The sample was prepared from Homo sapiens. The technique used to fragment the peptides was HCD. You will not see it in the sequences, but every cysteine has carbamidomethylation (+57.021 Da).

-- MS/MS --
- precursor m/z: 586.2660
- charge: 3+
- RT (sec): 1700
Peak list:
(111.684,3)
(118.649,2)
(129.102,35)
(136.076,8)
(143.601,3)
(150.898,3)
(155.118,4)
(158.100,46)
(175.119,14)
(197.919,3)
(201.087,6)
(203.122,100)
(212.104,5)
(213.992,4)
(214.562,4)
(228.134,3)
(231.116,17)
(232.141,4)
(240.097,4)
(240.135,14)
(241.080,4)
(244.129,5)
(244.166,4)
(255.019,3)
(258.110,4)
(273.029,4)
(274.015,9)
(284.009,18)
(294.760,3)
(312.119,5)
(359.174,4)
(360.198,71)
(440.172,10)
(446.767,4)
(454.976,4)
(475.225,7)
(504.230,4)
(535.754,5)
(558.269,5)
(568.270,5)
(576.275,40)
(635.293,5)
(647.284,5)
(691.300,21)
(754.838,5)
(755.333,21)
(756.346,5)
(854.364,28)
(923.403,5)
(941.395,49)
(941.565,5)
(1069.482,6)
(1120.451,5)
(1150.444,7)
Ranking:
- GGCISQGRSYDTDQGR: fairly confident
Formula: C68H109N25O28S; Calculated monoisotopic mass: 1755.7595 Da; Precursor error: +9.5 ppm; Observed mass: 1755.776 Da; Residues whose order the peaks leave open: G1-R8
Labelled peaks: 360.198 -> y3; 941.395 -> y8; 576.275 -> y5; 854.364 -> y7; 691.300 -> y6; 175.119 -> y1; 136.076 -> imm(Y); 475.225 -> y4; 232.141 -> y2